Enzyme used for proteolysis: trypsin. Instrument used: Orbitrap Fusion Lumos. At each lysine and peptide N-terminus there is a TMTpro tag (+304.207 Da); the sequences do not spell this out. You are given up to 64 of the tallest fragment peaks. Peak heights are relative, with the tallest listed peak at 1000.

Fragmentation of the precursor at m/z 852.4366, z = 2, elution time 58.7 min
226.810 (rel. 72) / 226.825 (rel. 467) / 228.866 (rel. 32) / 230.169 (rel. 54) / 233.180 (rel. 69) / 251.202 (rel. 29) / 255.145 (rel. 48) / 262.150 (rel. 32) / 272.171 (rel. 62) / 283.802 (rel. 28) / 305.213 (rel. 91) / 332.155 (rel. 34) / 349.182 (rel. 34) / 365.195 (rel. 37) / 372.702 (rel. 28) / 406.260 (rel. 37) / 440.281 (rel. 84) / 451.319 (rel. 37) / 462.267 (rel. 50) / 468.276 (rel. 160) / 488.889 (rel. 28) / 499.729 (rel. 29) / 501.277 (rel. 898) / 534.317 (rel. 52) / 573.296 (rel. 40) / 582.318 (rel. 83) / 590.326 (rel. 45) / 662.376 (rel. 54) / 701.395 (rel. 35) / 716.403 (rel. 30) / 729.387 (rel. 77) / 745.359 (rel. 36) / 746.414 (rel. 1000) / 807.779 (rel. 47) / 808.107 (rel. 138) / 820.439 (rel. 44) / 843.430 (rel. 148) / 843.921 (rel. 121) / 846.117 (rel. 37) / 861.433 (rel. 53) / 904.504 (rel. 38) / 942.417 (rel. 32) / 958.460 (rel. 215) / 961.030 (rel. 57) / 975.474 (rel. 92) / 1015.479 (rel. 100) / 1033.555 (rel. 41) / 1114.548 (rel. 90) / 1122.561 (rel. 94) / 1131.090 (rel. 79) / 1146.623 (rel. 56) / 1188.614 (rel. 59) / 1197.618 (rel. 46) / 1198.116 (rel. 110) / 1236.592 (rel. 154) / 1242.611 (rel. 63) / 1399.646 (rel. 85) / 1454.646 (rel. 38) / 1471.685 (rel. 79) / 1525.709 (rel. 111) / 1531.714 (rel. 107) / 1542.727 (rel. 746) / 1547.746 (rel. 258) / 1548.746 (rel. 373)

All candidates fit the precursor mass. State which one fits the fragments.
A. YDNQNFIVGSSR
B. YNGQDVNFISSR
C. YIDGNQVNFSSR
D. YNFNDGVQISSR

The answer is D.

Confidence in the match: secure, 99%
Peak assignments: 262.150 [y2], 305.213 [intact tag], 332.155 [y3-NH3], 349.182 [y3], 365.195 [y7-NH3++], 440.281 [a1], 462.267 [y4], 468.276 [b1], 573.296 [y5-NH3], 582.318 [b2], 590.326 [y5], 701.395 [a3], 729.387 [b3], 746.414 [y7], 843.430 [b4], 843.921 [p-NH3++], 861.433 [y8], 958.460 [b5], 975.474 [y9], 1015.479 [b6], 1114.548 [b7], 1122.561 [y10], 1236.592 [y11], 1242.611 [b8]